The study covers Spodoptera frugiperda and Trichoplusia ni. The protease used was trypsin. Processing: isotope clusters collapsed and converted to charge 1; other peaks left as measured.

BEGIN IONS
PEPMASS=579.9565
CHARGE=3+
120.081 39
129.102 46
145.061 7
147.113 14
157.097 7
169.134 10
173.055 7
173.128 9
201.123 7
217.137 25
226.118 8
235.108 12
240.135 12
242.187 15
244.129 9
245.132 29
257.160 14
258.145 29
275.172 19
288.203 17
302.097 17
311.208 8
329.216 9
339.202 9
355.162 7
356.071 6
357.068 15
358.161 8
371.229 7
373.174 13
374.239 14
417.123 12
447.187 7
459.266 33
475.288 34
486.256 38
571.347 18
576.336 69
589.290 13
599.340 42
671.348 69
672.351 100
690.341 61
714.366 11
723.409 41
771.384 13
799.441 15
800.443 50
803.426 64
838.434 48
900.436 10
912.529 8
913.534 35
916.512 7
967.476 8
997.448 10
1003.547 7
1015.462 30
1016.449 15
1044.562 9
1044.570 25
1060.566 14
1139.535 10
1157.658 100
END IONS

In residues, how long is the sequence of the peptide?
Length: 15 residues.

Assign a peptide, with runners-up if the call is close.
1. KEDLLN[Deamidated]GEDFTTVQK, 0.99

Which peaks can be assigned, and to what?
y1 147.11
y2 275.17
y3 374.24
y4 475.29
y5 576.34
y6 723.41
y7 838.43
y8 967.48
y10 1139.54
b2 258.15
b3 373.17
b4 486.26
b5 599.34
b6 714.37
b7 771.38
b8 900.44
b9 1015.46
y1-H2O 129.10
y2-H2O 257.16
b2-H2O 240.14
b3-H2O 355.16
b9-H2O 997.45
a5 571.35
int(N[Deamidated]GE) 302.10
int(EDL) 358.16
int(N[Deamidated]GED) 417.12
immonium F 120.08

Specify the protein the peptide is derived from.
RNA exonuclease 4 (LOC113492267, A0A7E5VB45, Trichoplusia ni), residues 226 to 240.